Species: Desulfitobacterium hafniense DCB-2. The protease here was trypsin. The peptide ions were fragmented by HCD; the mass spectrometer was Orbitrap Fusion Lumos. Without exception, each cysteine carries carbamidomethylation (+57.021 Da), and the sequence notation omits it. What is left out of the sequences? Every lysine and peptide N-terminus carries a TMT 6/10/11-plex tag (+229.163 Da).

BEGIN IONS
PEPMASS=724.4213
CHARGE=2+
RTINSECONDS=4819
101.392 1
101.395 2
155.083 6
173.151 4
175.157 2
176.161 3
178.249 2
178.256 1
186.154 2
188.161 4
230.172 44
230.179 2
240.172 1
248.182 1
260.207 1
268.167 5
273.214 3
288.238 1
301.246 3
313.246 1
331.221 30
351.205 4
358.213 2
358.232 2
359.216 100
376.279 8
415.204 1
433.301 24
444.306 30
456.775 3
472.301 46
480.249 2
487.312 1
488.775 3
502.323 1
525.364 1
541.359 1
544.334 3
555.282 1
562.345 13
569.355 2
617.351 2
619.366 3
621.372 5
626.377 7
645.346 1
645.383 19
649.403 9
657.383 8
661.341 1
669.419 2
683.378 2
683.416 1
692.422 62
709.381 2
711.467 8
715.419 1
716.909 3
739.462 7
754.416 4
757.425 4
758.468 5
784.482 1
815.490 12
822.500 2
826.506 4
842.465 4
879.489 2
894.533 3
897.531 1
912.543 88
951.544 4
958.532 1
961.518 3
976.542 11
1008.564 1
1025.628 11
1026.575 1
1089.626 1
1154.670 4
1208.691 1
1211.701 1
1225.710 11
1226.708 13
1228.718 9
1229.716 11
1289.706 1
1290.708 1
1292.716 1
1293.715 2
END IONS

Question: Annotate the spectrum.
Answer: y1 at 376.279, y2 at 433.301, y3 at 562.345, y4 at 709.381, y6 at 879.489, y7 at 976.542, y7++ at 488.775, y8 at 1089.626, b1 at 359.216, b2 at 472.301, b3 at 569.355, b4 at 626.377, b5 at 739.462, y3-H2O at 544.334, y4-CH4SO at 645.383, y5-CH4SO at 758.468, y6-CH4SO at 815.490, y7-CH4SO at 912.543, y7-H2O at 958.532, y7-CH4SO++ at 456.775, y8-CH4SO at 1025.628, b6-CH4SO at 822.500, b7-CH4SO at 951.544, b8-CH4SO at 1008.564, a1 at 331.221, a2 at 444.306, a3 at 541.359, a5 at 711.467, precursor-CH4SO++ at 692.422, precursor-H2O++ at 715.419, int. PG at 155.083, int. IPG at 268.167, int. PGLM[Oxidation] at 415.204, intact tag at 230.172

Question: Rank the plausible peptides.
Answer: EIPGLM[Oxidation]EGK
ID confidence: secure
Other contenders: none close

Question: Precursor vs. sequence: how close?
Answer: We calculate m/z 724.4152, so the error is +8.5 ppm.